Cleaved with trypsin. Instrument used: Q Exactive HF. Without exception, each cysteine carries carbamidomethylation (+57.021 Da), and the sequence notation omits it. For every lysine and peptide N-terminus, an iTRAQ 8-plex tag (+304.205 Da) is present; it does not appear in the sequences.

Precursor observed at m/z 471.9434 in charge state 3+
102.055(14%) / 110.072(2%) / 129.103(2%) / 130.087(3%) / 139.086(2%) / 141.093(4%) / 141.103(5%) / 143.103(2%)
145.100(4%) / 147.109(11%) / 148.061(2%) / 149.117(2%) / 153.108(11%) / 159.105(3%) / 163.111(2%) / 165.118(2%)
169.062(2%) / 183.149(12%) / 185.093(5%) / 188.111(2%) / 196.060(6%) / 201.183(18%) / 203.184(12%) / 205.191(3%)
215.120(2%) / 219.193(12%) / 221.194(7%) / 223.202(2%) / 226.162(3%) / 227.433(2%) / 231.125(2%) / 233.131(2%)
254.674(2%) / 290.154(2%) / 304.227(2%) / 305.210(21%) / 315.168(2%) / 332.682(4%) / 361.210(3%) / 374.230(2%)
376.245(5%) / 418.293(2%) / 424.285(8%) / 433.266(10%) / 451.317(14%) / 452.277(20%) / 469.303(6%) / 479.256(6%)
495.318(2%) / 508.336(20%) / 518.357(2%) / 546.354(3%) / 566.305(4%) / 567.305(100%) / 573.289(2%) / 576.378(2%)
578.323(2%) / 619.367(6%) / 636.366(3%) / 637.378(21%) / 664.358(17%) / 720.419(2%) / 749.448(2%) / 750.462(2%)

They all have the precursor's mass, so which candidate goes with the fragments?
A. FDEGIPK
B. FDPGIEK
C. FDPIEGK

C
b and y ions matched to peaks: 4 for A, 6 for B and 9 for C.

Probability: 98%
Identified fragments:
102.055  immonium E
226.162  y_1^2
254.674  y_2^2
305.210  whole tag
424.285  a_1
451.317  y_1
452.277  b_1
508.336  y_2
567.305  b_2
619.367  y_3-H2O
636.366  a_3
637.378  y_3
664.358  b_3
750.462  y_4